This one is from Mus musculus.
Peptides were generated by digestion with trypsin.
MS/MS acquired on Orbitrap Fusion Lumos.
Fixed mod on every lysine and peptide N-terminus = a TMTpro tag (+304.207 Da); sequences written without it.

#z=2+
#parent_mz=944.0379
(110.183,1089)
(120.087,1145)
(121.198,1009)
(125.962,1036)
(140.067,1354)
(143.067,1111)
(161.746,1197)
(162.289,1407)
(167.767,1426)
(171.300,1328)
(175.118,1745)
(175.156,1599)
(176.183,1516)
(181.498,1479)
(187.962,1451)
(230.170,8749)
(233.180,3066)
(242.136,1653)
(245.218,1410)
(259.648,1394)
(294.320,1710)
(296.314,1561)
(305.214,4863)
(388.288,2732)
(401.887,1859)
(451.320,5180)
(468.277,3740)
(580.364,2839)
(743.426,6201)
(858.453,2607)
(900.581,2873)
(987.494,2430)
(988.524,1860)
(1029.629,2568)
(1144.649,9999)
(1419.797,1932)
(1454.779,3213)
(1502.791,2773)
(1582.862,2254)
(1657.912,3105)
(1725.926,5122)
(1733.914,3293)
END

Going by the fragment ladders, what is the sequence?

With a charge of 2+, the precursor at m/z 944.0379 amounts to 1886.061 Da as a neutral molecule.

The y ions, taken from the C-terminus, build up from water plus a proton (19.018):
y1 451.320: +432.302 = K(+304.21)
y2 580.364: +129.044 = E
y3 743.426: +163.062 = Y
y4 858.453: +115.027 = D
y5 987.494: +129.041 = E
y6 1419.797: +432.303 = K(+304.21)
From the final y ion to the full peptide (MH+): 467.27 = Y with the terminal +304.21

b series, reading in from the N-terminus, initial value a proton (1.007):
b1 468.277: +467.270 = Y with the terminal +304.21
b2 900.581: +432.304 = K(+304.21)
b3 1029.629: +129.048 = E
b4 1144.649: +115.020 = D
Between the last b ion and the whole peptide (MH+ - H2O): 724.41 = residues not identified by this step

The matched peptide reads YKEDYEK and has a calculated mass of 1886.061 Da.

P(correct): 99%
Ion assignments: y1+ = 451.320, y2+ = 580.364, y3+ = 743.426, y4+ = 858.453, y5+ = 987.494, y6+ = 1419.797, b1+ = 468.277, b2+ = 900.581, b3+ = 1029.629, b4+ = 1144.649, tag ion = 305.214